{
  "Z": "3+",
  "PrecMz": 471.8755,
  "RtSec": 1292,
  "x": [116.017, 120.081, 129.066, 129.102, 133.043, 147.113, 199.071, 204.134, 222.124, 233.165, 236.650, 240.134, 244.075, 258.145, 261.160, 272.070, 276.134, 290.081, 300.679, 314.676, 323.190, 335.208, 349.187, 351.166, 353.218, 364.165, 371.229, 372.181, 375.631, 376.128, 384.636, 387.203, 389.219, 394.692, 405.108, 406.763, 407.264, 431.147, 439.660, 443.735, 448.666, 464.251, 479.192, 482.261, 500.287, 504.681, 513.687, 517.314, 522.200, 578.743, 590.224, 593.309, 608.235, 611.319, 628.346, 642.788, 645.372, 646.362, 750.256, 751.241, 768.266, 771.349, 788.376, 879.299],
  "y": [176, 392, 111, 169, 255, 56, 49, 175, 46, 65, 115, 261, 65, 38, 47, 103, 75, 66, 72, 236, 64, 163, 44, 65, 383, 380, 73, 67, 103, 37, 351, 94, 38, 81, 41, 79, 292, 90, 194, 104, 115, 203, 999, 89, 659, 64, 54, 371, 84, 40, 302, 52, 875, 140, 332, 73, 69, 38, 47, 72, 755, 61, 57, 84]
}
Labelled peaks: 147.11 (y1), 204.13 (y2), 364.17 (y3), 479.19 (y4), 608.24 (y5), 768.27 (y6), 384.64 (y6++), 448.67 (y7++), 522.20 (y8++), 578.74 (y9++), 642.79 (y10++), 258.15 (b2), 371.23 (b3), 646.36 (b5), 129.10 (y1-H2O), 590.22 (y5-H2O), 750.26 (y6-H2O), 751.24 (y6-NH3), 375.63 (y6-H2O++), 879.30 (y7-NH3), 439.66 (y7-H2O++), 513.69 (y8-NH3++), 240.13 (b2-H2O), 353.22 (b3-H2O), 500.29 (b4-H2O), 628.35 (b5-H2O), 314.68 (b5-H2O++), 788.38 (b6-H2O), 394.69 (b6-H2O++), 233.17 (LF-CO internal), 261.16 (LF internal), 272.07 (C(+57.02)E-H2O internal), 276.13 (FQ internal), 290.08 (C(+57.02)E internal), 389.22 (LFQ internal), 405.11 (C(+57.02)ED internal), 517.31 (KLFQ internal), 120.08 (F immonium), 133.04 (C(cam) immonium)
Possible peptides: {"EKLFQC(+57.02)EDC(+57.02)GK": "99%"}
Chemical formula: C58H92N16O21S2; Calculated monoisotopic mass: 1412.6064 Da; Mass error: -1.2 ppm; Explained intensity: 78%; Bonds covered: 10 of 10; Observed mass: 1412.605 Da

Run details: Sample details: run type: standard. Fragmentation was done with HCD. The peptides are synthetic standards.